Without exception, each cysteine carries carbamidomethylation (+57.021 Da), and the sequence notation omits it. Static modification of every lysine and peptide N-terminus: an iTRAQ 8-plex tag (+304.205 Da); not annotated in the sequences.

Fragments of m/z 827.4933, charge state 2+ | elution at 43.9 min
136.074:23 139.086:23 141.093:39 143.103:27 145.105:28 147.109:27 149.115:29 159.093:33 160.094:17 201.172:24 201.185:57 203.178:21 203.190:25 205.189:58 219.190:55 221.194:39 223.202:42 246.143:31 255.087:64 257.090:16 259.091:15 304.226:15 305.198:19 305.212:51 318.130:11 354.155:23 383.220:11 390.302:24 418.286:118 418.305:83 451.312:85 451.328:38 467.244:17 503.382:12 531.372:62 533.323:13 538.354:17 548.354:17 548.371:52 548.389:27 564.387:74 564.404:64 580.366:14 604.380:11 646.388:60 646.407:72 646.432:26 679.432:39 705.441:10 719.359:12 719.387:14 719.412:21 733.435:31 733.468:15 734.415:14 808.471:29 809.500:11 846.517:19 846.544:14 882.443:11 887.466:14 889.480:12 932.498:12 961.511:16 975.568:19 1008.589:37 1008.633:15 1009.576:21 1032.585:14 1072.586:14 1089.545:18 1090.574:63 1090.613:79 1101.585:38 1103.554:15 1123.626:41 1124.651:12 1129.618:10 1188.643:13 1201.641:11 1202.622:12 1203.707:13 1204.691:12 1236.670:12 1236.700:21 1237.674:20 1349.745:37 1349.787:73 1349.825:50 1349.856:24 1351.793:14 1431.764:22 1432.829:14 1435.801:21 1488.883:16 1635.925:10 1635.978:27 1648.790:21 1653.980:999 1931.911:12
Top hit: LLDSIEDLK
Probability: 99%
Chemical formula: C60[13C]14H128N16[15N]2O23; Theoretical neutral mass: 1652.9810 Da; Precursor mass error: -5.4 ppm; Share of listed intensity explained: 46%; Residues the ladder does not order: none
Annotation: 305.212 = tag ion; 390.302 = a1; 418.305 = b1; 451.312 = y1; 503.382 = a2; 531.372 = b2; 564.404 = y2; 646.407 = b3; 679.432 = y3; 705.441 = a4; 733.435 = b4; 808.471 = y4; 846.517 = b5; 975.568 = b6; 1008.589 = y6; 1072.586 = b7-H2O; 1090.574 = b7; 1123.626 = y7; 1236.700 = y8; 1653.980 = precursor

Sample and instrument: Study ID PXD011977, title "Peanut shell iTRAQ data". This sample is of Arachis hypogaea origin. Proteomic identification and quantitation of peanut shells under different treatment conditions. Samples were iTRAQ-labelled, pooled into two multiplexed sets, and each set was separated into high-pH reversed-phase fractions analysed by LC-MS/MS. Sample conditions: run type: fraction series; material: shell; extract: high-pH reversed-phase peptide fraction; itraq channels: mixed treatment conditions. Digestion of the proteins employed trypsin. MS/MS acquired on TripleTOF 5600.